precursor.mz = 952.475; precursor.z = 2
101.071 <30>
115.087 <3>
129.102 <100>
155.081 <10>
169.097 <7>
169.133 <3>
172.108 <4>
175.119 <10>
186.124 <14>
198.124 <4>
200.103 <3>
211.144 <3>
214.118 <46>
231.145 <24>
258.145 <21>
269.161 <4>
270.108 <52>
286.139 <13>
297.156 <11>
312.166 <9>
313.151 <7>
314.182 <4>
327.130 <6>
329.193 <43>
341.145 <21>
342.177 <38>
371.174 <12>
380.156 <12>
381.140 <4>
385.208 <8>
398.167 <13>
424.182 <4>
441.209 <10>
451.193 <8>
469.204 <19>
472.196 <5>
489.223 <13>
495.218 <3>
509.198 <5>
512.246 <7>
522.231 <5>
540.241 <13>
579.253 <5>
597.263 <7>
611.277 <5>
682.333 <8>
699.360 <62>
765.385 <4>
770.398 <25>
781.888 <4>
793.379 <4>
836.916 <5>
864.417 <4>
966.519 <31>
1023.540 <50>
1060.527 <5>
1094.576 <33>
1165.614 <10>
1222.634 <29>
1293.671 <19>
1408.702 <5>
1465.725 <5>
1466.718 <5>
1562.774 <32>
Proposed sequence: (cam)-VGQPGDAGAAGPVAPLC(cam)PGR
Certainty: favoured
Assignments: {"175.119": "y1", "329.193": "y3", "489.223": "y4", "699.360": "y6", "770.398": "y7", "966.519": "y9", "1023.540": "y10", "1094.576": "y11", "1165.614": "y12", "1222.634": "y13", "1293.671": "y14", "1408.702": "y15", "1465.725": "y16", "1562.774": "y17", "781.888": "y17++", "214.118": "b2", "342.177": "b3", "611.277": "b6", "312.166": "y3-NH3", "472.196": "y4-NH3", "682.333": "y6-NH3", "836.916": "y18-H2O++", "129.102": "a1", "186.124": "a2", "314.182": "a3", "155.081": "internal-PG", "169.097": "internal-AP", "200.103": "internal-AGA", "211.144": "internal-PL", "270.108": "internal-PGD", "297.156": "internal-AAGP", "341.145": "internal-PGDA", "371.174": "internal-PLC(cam)", "398.167": "internal-QPGD", "469.204": "internal-PGDAGA", "101.071": "Imm-Q", "1466.718": "y16 iso1"}

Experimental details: The origin of the sample is Rattus norvegicus. Experimental condition: method: nanoLC-MS/MS, data-dependent acquisition, label-free. The proteins had been digested by trypsin.